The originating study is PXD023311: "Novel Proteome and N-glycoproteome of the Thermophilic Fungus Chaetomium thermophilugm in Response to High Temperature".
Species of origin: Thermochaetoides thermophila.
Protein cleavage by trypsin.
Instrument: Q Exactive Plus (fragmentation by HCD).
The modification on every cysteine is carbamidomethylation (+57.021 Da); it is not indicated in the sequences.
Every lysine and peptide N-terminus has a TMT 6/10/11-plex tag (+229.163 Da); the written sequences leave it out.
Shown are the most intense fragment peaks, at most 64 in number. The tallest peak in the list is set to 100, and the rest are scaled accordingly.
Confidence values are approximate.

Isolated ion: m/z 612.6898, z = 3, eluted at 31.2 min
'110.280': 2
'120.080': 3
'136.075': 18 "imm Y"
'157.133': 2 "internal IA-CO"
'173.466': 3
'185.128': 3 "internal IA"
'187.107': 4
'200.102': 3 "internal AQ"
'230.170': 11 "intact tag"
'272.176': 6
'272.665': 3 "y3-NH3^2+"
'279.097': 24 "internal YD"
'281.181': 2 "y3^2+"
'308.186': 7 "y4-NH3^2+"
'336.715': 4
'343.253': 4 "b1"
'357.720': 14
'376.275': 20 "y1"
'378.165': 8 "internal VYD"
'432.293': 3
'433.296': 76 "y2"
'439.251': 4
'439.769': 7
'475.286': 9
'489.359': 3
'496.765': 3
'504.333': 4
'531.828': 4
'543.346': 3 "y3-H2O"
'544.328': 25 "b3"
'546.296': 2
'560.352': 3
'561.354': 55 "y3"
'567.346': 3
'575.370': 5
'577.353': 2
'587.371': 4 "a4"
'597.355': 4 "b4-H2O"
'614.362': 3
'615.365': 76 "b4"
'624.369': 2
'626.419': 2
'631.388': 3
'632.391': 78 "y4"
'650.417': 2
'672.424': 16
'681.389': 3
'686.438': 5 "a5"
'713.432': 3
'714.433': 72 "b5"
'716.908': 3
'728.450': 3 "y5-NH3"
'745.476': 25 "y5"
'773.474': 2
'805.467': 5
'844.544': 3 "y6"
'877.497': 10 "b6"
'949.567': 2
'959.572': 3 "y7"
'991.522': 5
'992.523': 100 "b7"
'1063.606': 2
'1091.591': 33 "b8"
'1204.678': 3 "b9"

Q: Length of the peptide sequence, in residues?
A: It contains 13 residues.

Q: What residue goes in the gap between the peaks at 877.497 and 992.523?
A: Difference 115.026, in line with aspartate (D) (residue mass 115.027).

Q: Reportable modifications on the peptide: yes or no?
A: The answer is no.

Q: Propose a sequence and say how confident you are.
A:
1) ISNAVYDVIAQGK [very strong]

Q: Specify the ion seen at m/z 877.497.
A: The signal at m/z 877.497 corresponds to b6, namely the first 6 residues (ISNAVY), charge 1+.

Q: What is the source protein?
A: Isocitrate dehydrogenase [NAD] subunit 1, mitochondrial (CTHT_0055800, G0SC38, Chaetomium thermophilum), residues 354 to 366.

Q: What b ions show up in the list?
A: b1, b3, b4, b5, b6, b7, b8 and b9.